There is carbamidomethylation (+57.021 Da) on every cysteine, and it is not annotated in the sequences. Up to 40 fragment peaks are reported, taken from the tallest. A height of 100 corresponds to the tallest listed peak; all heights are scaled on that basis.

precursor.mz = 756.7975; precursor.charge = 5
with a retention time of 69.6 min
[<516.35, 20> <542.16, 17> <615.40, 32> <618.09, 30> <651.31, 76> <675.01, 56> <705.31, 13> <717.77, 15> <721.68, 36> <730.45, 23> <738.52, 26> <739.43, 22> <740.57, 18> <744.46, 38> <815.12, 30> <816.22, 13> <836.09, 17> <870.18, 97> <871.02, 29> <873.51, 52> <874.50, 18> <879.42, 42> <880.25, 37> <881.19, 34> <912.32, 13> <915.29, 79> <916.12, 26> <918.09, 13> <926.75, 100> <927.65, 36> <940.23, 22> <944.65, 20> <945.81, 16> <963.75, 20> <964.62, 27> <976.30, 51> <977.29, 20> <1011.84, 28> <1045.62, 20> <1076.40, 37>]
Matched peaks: 516.35 = y5, 615.40 = y6, 744.46 = y7, 873.51 = y8, 944.65 = y9, 1045.62 = y10, 815.12 = y15 2+, 915.29 = y17 2+, 964.62 = y18 2+, 870.18 = b17 2+, 926.75 = b18 2+, 976.30 = b19 2+, 1011.84 = b20 2+, 1076.40 = b21 2+, 874.50 = y8 M+1
Hits: {"LN(+0.98)GGAM(+15.99)RVPTPNVSLVDLVAELNQEVTAEEVNAALK selected as M+1": "70%", "LNGGAM(+15.99)RVPTPN(+0.98)VSLVDLVAELNQEVTAEEVNAALK selected as M+1": "10%"}
Neutral mass: 3778.951 Da (M+1 peak)

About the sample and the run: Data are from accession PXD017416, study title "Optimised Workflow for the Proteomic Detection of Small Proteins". Origin (species): Bacillus subtilis subsp. subtilis str. 168. Conditions of this sample: strain: 168 trp+; material: cells (intracellular proteins); extract: Lys-C digest; method: LTQ Orbitrap Elite, CID. These are CID spectra. Expect fragment mass errors of up to 0.5 m/z.